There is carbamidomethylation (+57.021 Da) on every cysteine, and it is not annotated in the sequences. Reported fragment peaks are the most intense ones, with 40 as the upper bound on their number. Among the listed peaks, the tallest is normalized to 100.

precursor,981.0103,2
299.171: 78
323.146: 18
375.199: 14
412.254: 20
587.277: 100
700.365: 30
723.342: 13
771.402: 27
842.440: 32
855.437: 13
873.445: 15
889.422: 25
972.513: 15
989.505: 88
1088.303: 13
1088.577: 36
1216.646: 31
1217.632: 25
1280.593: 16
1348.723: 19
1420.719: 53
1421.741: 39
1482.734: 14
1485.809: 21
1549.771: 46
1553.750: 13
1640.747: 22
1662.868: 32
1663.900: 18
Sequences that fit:
  NALLEGFQVFAALPDEAR, very strong
Modifications: none
Elemental formula: C89H137N23O27
Monoisotopic mass: 1960.0054 Da
Explained intensity: 71%
Backbone bonds with an ion: 11 of 17
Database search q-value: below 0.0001
Observed mass: 1960.006 Da
Ion assignments: y_5 at 587.277, y_9 at 989.505, b_3 at 299.171, y_13 at 1420.719, y_14 at 1549.771, y_10 at 1088.577, y_15 at 1662.868, y_8 at 842.440, y_11 at 1216.646, y_6 at 700.365, y_7 at 771.402, b_4 at 412.254, b_8 at 873.445, b_9 at 972.513, y_3 at 375.199, b_8-H2O at 855.437

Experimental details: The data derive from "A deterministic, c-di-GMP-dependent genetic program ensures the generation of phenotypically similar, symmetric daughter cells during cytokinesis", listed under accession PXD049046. The sample is from Myxococcus xanthus. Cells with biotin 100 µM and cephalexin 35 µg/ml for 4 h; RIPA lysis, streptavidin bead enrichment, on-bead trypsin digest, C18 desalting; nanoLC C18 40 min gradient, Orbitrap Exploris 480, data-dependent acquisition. Sample details: material: cells; treatment: biotin 100 µM and cephalexin 35 µg/ml; time: 4 h; medium: 1% CTT liquid medium; extract: streptavidin enrichment of biotinylated proteins, on-bead tryptic digest. Proteolysis was carried out with trypsin. Peptides were fragmented with HCD and the spectra were recorded on Orbitrap Exploris 480.